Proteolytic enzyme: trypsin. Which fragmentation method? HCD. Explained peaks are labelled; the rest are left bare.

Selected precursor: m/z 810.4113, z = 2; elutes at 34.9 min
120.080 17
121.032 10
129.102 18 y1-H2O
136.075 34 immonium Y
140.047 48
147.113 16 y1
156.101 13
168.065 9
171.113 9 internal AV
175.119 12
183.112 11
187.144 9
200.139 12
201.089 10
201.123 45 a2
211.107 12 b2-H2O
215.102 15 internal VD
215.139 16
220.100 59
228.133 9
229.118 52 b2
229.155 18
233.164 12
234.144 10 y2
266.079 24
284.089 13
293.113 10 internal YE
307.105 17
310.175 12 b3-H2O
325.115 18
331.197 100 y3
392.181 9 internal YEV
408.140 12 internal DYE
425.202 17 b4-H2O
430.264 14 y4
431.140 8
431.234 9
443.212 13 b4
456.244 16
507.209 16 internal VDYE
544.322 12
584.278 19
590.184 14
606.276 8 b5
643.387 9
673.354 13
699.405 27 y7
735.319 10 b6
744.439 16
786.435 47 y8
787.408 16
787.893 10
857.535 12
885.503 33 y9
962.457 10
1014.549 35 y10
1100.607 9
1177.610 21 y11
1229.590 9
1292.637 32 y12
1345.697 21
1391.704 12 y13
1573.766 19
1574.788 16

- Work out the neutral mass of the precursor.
  1618.808 Da = 2 × (m/z − 1.00728).

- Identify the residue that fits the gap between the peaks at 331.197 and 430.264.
  The step is 99.067; valine (V) has residue mass 99.068 and matches it.

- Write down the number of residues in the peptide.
  15 amino acid residues.

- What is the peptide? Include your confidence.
  EVVDYEVSPTAVPSK (confidence 99%)

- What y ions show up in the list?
  y1, y2, y3, y4, y7, y8, y9, y10, y11, y12 and y13.